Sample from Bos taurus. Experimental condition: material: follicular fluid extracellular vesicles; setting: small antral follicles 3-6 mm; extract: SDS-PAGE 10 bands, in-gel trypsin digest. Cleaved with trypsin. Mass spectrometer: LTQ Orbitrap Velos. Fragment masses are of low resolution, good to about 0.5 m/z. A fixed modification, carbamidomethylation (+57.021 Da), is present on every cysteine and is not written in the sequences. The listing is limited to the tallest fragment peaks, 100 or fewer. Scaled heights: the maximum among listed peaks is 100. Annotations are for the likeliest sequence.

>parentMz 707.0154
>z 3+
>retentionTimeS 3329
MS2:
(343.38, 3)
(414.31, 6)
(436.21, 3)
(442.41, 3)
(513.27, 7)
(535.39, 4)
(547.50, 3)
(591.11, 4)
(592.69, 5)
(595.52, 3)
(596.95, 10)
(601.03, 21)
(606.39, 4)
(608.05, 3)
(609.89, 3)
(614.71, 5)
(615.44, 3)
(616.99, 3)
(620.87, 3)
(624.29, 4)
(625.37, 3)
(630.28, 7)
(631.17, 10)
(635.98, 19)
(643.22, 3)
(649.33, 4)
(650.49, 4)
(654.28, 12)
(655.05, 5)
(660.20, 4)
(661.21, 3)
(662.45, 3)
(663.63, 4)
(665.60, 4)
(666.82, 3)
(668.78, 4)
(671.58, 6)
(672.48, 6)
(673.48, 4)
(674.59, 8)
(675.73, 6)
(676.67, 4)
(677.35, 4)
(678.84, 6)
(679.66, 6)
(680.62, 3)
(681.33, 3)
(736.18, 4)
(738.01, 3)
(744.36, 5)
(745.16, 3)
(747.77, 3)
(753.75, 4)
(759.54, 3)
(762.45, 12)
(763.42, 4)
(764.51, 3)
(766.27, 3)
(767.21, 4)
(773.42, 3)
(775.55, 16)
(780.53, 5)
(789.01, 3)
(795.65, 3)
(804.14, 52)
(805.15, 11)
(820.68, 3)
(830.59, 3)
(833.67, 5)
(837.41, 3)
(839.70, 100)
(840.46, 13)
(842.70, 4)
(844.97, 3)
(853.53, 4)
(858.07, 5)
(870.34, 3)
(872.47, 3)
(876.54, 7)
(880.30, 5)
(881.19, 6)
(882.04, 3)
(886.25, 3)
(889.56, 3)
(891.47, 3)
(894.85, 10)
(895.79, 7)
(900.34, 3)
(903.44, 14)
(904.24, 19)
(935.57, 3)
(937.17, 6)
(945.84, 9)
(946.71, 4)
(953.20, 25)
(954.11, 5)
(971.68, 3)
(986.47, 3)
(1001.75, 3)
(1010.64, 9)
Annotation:
m/z 436.21: y4
m/z 513.27: b5
m/z 631.17: y6-H2O
m/z 635.98: y18+++
m/z 649.33: y6
m/z 762.45: y7
m/z 763.42: y7 isotope
m/z 775.55: y14++
m/z 804.14: y15++
m/z 839.70: y16++
m/z 903.44: y17++
m/z 953.20: y18++
m/z 1010.64: y19++
Leading candidate: VDVQAGGCE[Methyl]GKLELNVDSSK
Assignment confidence: possible, 55%
Also possible: VDVQAGGCEGK[Methyl]LELNVDSSK [unlikely, 25%]; none of these [unlikely, 20%]